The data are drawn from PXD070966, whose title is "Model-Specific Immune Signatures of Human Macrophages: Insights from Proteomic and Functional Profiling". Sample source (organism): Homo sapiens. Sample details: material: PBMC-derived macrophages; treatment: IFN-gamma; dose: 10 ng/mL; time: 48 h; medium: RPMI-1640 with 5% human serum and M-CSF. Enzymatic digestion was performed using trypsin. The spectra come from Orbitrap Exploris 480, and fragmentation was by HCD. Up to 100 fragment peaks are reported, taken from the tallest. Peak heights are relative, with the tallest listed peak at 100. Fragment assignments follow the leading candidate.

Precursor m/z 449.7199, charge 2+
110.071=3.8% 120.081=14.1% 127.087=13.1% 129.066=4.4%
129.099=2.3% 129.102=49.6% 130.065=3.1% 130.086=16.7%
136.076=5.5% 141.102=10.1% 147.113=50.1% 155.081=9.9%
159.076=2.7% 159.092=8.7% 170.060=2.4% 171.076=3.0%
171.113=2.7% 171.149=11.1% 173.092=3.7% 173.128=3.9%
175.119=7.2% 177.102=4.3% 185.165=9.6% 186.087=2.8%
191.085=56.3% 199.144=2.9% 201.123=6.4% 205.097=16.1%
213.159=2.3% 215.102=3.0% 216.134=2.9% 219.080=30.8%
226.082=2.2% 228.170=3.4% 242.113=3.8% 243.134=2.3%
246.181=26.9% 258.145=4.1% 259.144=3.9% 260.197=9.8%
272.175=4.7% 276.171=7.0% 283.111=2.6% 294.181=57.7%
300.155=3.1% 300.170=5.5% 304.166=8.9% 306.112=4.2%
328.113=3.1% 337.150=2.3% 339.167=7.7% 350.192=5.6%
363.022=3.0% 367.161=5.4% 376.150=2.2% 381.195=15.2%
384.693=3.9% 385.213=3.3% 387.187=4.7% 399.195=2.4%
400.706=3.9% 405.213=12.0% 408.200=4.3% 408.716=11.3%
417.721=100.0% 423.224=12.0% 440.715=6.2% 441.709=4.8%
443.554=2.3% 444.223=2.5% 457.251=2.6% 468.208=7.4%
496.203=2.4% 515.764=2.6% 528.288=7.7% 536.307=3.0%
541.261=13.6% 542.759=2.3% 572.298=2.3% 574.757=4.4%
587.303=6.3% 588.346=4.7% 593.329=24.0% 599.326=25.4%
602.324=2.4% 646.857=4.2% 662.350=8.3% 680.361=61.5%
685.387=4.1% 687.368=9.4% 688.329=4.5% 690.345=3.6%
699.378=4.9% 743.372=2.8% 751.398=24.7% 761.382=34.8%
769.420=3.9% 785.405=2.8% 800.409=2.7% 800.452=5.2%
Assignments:
m/z 120.08: Imm-F
m/z 129.10: y1-H2O
m/z 130.09: y1-NH3
m/z 147.11: y1
m/z 155.08: b2-CH4SO
m/z 191.09: a2
m/z 219.08: b2
m/z 242.11: b3-CH4SO
m/z 258.15: int. SGL
m/z 276.17: y2-H2O
m/z 294.18: y2
m/z 300.16: int. GLE
m/z 306.11: b3
m/z 387.19: int. SGLE
m/z 405.21: y3-H2O
m/z 417.72: prec-CH4SO^2
m/z 423.22: y3
m/z 440.72: prec-H2O^2
m/z 536.31: y4
m/z 541.26: b6-CH4SO
m/z 593.33: y5
m/z 662.35: y6-H2O
m/z 680.36: y6
m/z 688.33: b7-CH4SO
m/z 751.40: y7
Rank 1: M[Oxidation]ASGLEFK, 99%
Molecular formula: C39H63N9O13S
Calculated monoisotopic mass: 897.4266 Da
Error: -1.5 ppm
Explained intensity: 57%
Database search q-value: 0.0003
Source protein: Thromboxane-A synthase (TBXAS1, P24557)
Protein positions: 111-118
Taxon: Homo sapiens
Measured neutral mass: 897.425 Da